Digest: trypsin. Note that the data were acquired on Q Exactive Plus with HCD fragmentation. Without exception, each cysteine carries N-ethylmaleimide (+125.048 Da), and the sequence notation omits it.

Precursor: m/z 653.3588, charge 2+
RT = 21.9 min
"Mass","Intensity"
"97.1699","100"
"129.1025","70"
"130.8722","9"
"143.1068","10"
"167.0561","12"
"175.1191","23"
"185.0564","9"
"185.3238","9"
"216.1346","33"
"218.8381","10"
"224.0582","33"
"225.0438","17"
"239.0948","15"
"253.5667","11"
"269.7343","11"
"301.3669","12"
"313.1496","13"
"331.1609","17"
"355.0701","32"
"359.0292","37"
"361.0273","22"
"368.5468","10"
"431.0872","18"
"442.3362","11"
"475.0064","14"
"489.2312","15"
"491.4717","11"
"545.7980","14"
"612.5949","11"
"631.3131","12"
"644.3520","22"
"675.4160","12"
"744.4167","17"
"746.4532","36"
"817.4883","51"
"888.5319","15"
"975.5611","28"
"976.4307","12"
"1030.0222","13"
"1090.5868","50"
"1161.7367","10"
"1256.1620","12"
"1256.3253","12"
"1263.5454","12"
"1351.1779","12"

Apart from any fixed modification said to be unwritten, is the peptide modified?
Negative.

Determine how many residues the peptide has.
13 amino acid residues.

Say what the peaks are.
y1 175.1191
y6 675.4160
y7 746.4532
y8 817.4883
y9 888.5319
y10 975.5611
y11 1090.5868
y11++ 545.7980
b2 216.1346
b3 331.1609
b5 489.2312
b3-H2O 313.1496
precursor-H2O++ 644.3520

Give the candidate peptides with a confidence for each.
{"SKDSAAASATLKR": "almost certain, 99%"}

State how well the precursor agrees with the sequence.
Error in ppm: -1.4 (calculated m/z 653.3597).

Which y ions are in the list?
y1, y6, y7, y8, y9, y10 and y11.

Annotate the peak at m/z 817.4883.
The ion at m/z 817.4883 is y8, corresponding to the last 8 residues (AASATLKR), charge 1+.